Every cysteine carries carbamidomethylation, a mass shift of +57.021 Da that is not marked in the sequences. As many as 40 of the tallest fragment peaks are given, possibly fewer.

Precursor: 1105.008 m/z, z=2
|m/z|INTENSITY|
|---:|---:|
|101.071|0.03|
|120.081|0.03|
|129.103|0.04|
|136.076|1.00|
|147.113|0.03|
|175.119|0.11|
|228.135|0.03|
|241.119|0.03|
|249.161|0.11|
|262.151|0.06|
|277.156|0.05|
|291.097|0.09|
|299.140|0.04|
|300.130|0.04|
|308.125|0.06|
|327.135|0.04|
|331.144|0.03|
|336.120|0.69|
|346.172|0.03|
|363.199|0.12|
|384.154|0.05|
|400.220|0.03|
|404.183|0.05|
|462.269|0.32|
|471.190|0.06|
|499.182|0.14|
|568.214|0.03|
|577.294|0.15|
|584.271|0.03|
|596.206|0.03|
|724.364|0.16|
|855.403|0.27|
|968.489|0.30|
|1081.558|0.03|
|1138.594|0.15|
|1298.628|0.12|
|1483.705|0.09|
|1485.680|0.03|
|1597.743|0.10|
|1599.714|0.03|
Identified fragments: y1 = 175.12, y2 = 262.15, y3 = 363.20, y4 = 462.27, y5 = 577.29, y6 = 724.36, y7 = 855.40, y8 = 968.49, y10 = 1138.59, y11 = 1298.63, y13 = 1483.71, y14 = 1597.74, b3 = 336.12, b4 = 499.18, y3-NH3 = 346.17, a3 = 308.13, a4 = 471.19, internal IN = 228.14, internal YI-CO = 249.16, internal YI = 277.16, internal YY-CO = 299.14, internal NGQ = 300.13, internal YY = 327.14, internal CGI = 331.14, internal GYY = 384.15, imm(Q) = 101.07, imm(F) = 120.08, imm(Y) = 136.08
Leading candidate: DGYYINGQCGIIMFDVTSR [0.99]
Explained intensity: 90%; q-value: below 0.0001; Protein: GTP-binding nuclear protein GSP1/Ran (ran, Q7RVL0); Residues: 74-92; Species: Neurospora crassa; Neutral mass: 2208.001 Da

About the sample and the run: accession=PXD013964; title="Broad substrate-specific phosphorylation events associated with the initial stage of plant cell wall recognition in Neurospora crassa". In terms of species, the sample is from Neurospora crassa. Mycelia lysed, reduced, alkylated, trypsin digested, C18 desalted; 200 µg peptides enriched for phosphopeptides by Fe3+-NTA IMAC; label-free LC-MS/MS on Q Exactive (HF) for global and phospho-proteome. Sample conditions: strain: FGSC 2489; genotype: wild type; medium: Vogel's salts, pre-grown on 2% sucrose; treatment: cellobiose; dose: 0.5%; time: 2 minute. The proteins underwent trypsin digestion.